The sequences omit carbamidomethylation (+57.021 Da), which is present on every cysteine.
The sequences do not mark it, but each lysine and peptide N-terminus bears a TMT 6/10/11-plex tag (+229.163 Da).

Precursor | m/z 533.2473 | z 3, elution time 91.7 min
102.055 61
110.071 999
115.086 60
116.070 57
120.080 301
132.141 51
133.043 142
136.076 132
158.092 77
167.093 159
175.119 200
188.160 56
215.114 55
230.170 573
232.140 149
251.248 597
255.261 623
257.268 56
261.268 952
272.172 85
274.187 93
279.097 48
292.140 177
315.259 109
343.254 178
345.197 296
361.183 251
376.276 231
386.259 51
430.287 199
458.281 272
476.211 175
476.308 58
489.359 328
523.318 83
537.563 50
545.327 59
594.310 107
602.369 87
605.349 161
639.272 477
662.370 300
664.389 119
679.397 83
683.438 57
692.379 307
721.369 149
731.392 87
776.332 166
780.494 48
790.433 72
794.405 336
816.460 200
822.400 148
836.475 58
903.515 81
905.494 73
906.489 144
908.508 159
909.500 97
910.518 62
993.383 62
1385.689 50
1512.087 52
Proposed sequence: DIFGCHYDEGR
How sure: 99%
Formula: C66[13C]4H101N18[15N]O22S
Theoretical neutral mass: 1596.7194 Da
Precursor error: +0.4 ppm
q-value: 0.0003
Order taken from the database: none
Ion assignments: 175.119 is y(1) +R; 232.140 is y(2) +G; 361.183 is y(3) +E; 476.211 is y(4) +D; 639.272 is y(5) +Y; 776.332 is y(6) +H; 993.383 is y(8) +GC; 345.197 is b(1) +D; 458.281 is b(2) +I; 605.349 is b(3) +F; 662.370 is b(4) +G; 822.400 is b(5) +C; 158.092 is y(1)-NH3; 215.114 is y(2)-NH3; 430.287 is a(2); 794.405 is a(5); 102.055 is imm. E; 110.071 is imm. H; 120.080 is imm. F; 133.043 is imm. C(cam); 136.076 is imm. Y; 230.170 is cleaved tag

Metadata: Sampled organism(s): Mytilus galloprovincialis. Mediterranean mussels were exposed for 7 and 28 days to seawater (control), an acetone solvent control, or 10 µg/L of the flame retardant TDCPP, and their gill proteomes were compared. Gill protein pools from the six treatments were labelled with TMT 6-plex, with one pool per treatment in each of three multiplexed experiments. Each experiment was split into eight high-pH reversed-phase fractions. Recorded for this sample: run type: fraction series; material: gills; mixed conditions: control, solvent control (acetone) and TDCPP 10 µg/L at 7 and 28 days; extract: high pH reversed-phase peptide fraction; fraction: fraction 5. Digestion enzyme: trypsin. Analysis was carried out on LTQ Orbitrap Elite.